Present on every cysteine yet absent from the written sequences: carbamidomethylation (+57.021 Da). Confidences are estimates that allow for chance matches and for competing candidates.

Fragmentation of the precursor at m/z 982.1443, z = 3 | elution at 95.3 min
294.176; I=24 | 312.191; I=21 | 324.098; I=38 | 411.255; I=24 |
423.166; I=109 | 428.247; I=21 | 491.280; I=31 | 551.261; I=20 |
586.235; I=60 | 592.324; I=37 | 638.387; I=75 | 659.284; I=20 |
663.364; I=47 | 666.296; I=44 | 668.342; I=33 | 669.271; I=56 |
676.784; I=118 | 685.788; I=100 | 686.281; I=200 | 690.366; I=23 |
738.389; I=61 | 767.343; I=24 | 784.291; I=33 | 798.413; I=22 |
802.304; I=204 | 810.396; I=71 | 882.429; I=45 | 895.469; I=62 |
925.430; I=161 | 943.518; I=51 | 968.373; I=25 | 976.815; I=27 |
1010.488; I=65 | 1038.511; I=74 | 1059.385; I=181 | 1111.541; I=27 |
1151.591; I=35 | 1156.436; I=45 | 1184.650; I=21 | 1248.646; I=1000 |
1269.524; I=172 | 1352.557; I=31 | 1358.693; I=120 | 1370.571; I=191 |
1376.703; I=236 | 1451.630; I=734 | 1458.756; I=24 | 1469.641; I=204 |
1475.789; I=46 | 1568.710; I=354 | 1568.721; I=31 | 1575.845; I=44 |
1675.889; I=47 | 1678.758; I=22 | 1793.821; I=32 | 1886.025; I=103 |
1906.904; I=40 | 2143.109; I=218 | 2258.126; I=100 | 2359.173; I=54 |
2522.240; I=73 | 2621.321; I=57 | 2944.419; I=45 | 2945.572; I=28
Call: YCVYTDPCPITVVQPLLDM(ox)ATSGLSK (prob. 0.99)
Intensity explained: 85%
Bonds covered: 19 of 25
Measured neutral mass: 2943.411 Da
Residues the ladder does not order: Y1-C2, P7-C8, S22-K26
Peak assignments:
294.176; I=24 <?> | 312.191; I=21 <internal PIT> | 324.098; I=38 <b2> | 411.255; I=24 <internal PITV> |
423.166; I=109 <b3> | 428.247; I=21 <internal TVVQ> | 491.280; I=31 <y5> | 551.261; I=20 <?> |
586.235; I=60 <b4> | 592.324; I=37 <y6> | 638.387; I=75 <internal PITVVQ> | 659.284; I=20 <?> |
663.364; I=47 <y7> | 666.296; I=44 <?> | 668.342; I=33 <internal PCPITV> | 669.271; I=56 <b5-18> |
676.784; I=118 <?> | 685.788; I=100 <?> | 686.281; I=200 <?> | 690.366; I=23 <?> |
738.389; I=61 <y14^2> | 767.343; I=24 <?> | 784.291; I=33 <b6-18> | 798.413; I=22 <?> |
802.304; I=204 <b6> | 810.396; I=71 <y8> | 882.429; I=45 <?> | 895.469; I=62 <?> |
925.430; I=161 <y9> | 943.518; I=51 <y18^2> | 968.373; I=25 <?> | 976.815; I=27 <?> |
1010.488; I=65 <?> | 1038.511; I=74 <y10> | 1059.385; I=181 <b8> | 1111.541; I=27 <?> |
1151.591; I=35 <y11> | 1156.436; I=45 <b9> | 1184.650; I=21 <y12-64> | 1248.646; I=1000 <y12> |
1269.524; I=172 <b10> | 1352.557; I=31 <b11-18> | 1358.693; I=120 <y13-18> | 1370.571; I=191 <b11> |
1376.703; I=236 <y13> | 1451.630; I=734 <b12-18> | 1458.756; I=24 <y14-17> | 1469.641; I=204 <b12> |
1475.789; I=46 <y14> | 1568.710; I=354 <b13> | 1568.721; I=31 <?> | 1575.845; I=44 <?> |
1675.889; I=47 <y16> | 1678.758; I=22 <b14-18> | 1793.821; I=32 <b15> | 1886.025; I=103 <y18> |
1906.904; I=40 <b16> | 2143.109; I=218 <y20> | 2258.126; I=100 <y21> | 2359.173; I=54 <y22> |
2522.240; I=73 <y23> | 2621.321; I=57 <y24> | 2944.419; I=45 <prec> | 2945.572; I=28 <?>

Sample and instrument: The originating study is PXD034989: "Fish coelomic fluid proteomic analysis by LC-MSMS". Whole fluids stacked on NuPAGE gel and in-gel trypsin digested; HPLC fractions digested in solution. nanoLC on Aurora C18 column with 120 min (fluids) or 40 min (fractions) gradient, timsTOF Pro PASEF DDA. The sample was digested using trypsin. Tandem mass spectra were obtained on timsTOF Pro.